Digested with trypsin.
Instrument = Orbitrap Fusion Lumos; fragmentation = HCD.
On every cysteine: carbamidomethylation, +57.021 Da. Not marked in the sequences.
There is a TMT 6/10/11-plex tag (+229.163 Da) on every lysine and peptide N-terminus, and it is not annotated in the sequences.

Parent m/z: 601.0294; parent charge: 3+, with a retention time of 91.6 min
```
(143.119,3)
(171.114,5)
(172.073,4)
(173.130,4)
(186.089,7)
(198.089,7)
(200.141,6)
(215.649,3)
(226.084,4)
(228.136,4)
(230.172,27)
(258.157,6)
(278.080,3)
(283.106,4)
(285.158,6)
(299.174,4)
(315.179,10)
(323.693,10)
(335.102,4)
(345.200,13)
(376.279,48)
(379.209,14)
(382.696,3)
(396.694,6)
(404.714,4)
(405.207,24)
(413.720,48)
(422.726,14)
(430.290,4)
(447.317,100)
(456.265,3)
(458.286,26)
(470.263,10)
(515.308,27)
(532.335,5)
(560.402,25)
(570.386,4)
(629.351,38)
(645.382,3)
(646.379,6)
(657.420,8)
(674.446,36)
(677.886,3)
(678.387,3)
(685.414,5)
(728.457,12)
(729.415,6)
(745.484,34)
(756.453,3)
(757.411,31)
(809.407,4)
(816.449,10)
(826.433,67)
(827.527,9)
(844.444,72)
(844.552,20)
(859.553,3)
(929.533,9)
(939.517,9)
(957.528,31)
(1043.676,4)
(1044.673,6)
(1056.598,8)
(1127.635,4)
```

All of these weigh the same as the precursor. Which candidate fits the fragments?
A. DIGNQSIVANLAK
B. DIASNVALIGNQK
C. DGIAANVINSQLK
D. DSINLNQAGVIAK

Answer: A (DIGNQSIVANLAK).

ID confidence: 99%
Marked peaks: 447.317: y2; 844.444: b6; 826.433: b6-H2O; 376.279: y1; 629.351: b4; 674.446: y4; 745.484: y5; 757.411: b5; 957.528: b7; 230.172: whole tag; 515.308: b3; 458.286: b2; 560.402: y3; 844.552: y6; 345.200: b1; 728.457: y5-NH3; 816.449: a6; 939.517: b7-H2O; 827.527: y6-NH3; 929.533: a7; 657.420: y4-NH3; 1056.598: b8; 186.089: int AN; 729.415: a5; 285.158: int IGN; 200.141: int NL-CO; 1044.673: y8; 171.114: int IG; 228.136: int NL; 430.290: a2; 299.174: int ANL; 172.073: int GN; 1127.635: b9; 215.649: y2-NH3^2; 143.119: int IG-CO